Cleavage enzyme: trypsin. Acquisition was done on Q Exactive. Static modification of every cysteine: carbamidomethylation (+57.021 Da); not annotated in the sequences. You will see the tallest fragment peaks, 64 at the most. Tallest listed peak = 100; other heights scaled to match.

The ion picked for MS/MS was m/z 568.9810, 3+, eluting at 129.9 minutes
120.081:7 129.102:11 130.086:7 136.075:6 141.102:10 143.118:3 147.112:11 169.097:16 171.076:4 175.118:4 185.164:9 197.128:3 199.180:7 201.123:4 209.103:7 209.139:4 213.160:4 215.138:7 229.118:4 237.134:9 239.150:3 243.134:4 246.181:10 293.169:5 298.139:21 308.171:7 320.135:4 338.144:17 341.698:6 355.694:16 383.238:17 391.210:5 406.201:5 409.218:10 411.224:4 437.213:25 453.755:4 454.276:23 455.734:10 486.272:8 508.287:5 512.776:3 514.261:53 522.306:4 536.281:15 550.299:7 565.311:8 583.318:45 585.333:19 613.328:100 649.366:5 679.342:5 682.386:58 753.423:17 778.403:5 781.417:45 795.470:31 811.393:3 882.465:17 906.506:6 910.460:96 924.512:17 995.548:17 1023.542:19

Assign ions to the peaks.
147.112 = y1, 246.181 = y2, 383.238 = y3, 454.276 = y4, 583.318 = y5, 682.386 = y6, 341.698 = y6²⁺, 795.470 = y7, 924.512 = y8, 995.548 = y9, 514.261 = b4, 613.328 = b5, 355.694 = b6²⁺, 781.417 = b7, 391.210 = b7²⁺, 910.460 = b8, 455.734 = b8²⁺, 1023.542 = b9, 129.102 = y1-H2O, 130.086 = y1-NH3, 565.311 = y5-H2O, 906.506 = y8-H2O, 453.755 = y8-H2O²⁺, 239.150 = b2-NH3, 120.081 = b2-NH3²⁺, 585.333 = a5, 753.423 = a7, 882.465 = a8, 141.102 = int. PA-CO, 169.097 = int. PA, 185.164 = int. LV-CO, 197.128 = int. VP, 201.123 = int. EV-CO, 209.103 = int. AH, 209.139 = int. HV-CO, 213.160 = int. LV, 215.138 = int. EL-CO, 229.118 = int. EV, 237.134 = int. HV, 243.134 = int. EL, 298.139 = int. PAE, 308.171 = int. AHV, 320.135 = int. EAH-H2O, 338.144 = int. EAH, 411.224 = int. PAEL, 437.213 = int. VEAH

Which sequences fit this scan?
1. VREEVPAELVEAHVK (secure, 99%)

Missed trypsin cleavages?
Yes, 1: after R2.

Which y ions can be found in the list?
y1, y2, y3, y4, y5, y6, y7, y8 and y9.

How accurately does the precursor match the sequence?
The expected m/z is 568.9808, making the error +0.3 ppm.

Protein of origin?
SWI/SNF complex subunit SMARCC1 isoform X1 (smarcc1a, F1Q9K1), residues 719 to 733.